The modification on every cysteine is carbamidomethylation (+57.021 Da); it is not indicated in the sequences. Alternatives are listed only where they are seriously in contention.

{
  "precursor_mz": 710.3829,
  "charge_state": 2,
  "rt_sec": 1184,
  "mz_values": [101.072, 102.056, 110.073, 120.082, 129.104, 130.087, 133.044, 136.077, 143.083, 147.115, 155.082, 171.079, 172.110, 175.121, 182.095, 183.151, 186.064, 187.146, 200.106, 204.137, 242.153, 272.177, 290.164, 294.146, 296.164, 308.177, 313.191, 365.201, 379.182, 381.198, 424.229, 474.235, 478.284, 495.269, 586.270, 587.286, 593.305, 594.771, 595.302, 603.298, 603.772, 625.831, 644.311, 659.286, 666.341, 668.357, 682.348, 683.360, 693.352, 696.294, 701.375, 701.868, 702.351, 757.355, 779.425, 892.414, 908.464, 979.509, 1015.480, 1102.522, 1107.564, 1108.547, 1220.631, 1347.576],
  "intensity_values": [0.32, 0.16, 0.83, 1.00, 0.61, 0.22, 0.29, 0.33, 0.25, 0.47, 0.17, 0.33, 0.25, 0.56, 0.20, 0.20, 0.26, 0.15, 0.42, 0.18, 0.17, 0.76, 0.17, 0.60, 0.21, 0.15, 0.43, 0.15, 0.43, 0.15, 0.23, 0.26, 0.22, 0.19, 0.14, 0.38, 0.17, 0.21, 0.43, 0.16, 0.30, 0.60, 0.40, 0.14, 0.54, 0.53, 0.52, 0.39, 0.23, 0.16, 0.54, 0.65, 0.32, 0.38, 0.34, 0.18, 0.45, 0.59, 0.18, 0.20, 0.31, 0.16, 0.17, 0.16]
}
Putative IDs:
#1 QALQAEIAGHEPR: 0.99
Formula: C60H98N20O20 | Matched intensity: 39% | Backbone bonds with an ion: 9 of 12 | Protein: Spectrin alpha chain, non-erythrocytic 1 (SPTAN1, Q13813) | Organism: Homo sapiens | Neutral mass: 1418.751 Da | Specificity: one end was not made by the enzyme | Stretches of unproven order: Q1-A2, G9-E11
Peaks accounted for:
mz,ion
175.121,y1
272.177,y2
595.302,y5
666.341,y6
779.425,y7
908.464,y8
979.509,y9
1107.564,y10
200.106,b2
313.191,b3
182.095,b2-H2O
296.164,b3-NH3
424.229,b4-NH3
101.072,a1
172.110,a2
701.375,p-H2O 2+
701.868,p-NH3 2+
242.153,int. IAG
102.056,Imm-E
110.073,Imm-H

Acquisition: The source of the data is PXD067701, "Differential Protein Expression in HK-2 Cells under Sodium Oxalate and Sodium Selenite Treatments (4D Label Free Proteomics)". The sample derives from Homo sapiens. Experimental condition: strain: HK-2; material: cells. Digestion of the proteins employed trypsin. The measurements used Q Exactive as the mass spectrometer and HCD for fragmentation.